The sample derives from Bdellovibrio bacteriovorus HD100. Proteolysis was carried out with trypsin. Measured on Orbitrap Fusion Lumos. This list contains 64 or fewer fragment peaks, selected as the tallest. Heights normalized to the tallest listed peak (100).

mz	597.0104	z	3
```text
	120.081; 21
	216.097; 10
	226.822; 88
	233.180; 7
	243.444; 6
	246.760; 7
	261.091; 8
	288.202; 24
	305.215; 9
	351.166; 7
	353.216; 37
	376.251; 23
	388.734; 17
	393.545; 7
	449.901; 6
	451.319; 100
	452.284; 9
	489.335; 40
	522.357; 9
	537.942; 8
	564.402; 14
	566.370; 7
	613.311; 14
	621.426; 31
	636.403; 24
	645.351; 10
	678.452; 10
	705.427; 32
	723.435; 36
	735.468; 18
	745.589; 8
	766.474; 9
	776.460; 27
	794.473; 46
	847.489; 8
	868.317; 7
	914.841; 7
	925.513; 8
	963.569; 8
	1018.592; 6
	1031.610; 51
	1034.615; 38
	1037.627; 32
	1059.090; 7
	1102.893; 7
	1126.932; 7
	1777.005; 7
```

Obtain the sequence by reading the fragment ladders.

Neutral mass 1788.009 Da (precursor m/z 597.0104, 3+).

With water plus a proton (19.018) as the starting point, the y ladder from the C-terminus reads:
y1 451.319: +432.301 = K(+304.21)
y2 564.402: +113.083 = L/I
y3 621.426: +57.024 = G
y4 735.468: +114.042 = N
Remainder from the last y ion to MH+: 1053.55 = an open gap

The b ladder begins at 1.007 (a proton) and is read from the N-terminus:
b1 376.251: +375.244 = A with the terminal +304.21
b2 489.335: +113.084 = L/I
b3 636.403: +147.068 = F
b4 723.435: +87.032 = S
b5 794.473: +71.038 = A
b6 925.513: +131.040 = M

b 925.513 plus y 735.468 differs from the neutral mass plus two protons by 129.04 = E

The spectrum is assigned to [TMTpro]-AIFSAMENGLK[TMTpro], calculated mass 1788.010 Da. The ladders do not distinguish L from I.

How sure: confident
Peak annotations: 120.081 = imm. F, 261.091 = internal-ME, 305.215 = whole tag, 376.251 = b1, 451.319 = y1, 489.335 = b2, 564.402 = y2, 621.426 = y3, 636.403 = b3, 705.427 = b4-H2O, 723.435 = b4, 735.468 = y4, 766.474 = a5, 776.460 = b5-H2O, 794.473 = b5, 847.489 = y5-NH3, 925.513 = b6